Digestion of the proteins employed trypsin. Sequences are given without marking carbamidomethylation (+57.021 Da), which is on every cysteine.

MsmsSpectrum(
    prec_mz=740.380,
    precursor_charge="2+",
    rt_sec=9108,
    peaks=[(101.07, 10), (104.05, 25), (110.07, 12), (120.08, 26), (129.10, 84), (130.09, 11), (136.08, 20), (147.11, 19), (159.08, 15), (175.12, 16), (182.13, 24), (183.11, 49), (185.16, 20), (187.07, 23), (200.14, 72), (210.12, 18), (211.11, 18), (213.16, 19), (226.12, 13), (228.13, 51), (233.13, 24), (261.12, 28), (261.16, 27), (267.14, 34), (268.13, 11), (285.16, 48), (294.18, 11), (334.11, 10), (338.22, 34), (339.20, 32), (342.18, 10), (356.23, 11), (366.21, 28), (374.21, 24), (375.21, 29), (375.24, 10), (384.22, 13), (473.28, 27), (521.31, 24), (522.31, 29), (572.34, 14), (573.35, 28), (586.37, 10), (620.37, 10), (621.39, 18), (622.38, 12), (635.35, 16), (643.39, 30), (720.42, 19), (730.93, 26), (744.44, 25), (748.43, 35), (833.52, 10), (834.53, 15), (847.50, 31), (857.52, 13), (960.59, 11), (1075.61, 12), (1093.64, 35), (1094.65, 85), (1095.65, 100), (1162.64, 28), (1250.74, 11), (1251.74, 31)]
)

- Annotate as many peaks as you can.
  147.11 is y1 +K, 294.18 is y2 +F, 521.31 is y4 +NL, 635.35 is y5 +N, 748.43 is y6 +L, 847.50 is y7 +V, 960.59 is y8 +I, 1075.61 is y9 +D, 1162.64 is y10 +S, 187.07 is b2 +DA, 129.10 is y1-H2O, 130.09 is y1-NH3, 159.08 is a2, 104.05 is M immonium, 120.08 is F immonium

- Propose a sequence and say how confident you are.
  DAMSDIVLNNLFK (0.99)

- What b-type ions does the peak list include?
  b2.

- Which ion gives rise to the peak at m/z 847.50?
  m/z 847.50, ion y7, the last 7 residues (VLNNLFK), charge 1+.

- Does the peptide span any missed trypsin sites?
  No site was missed.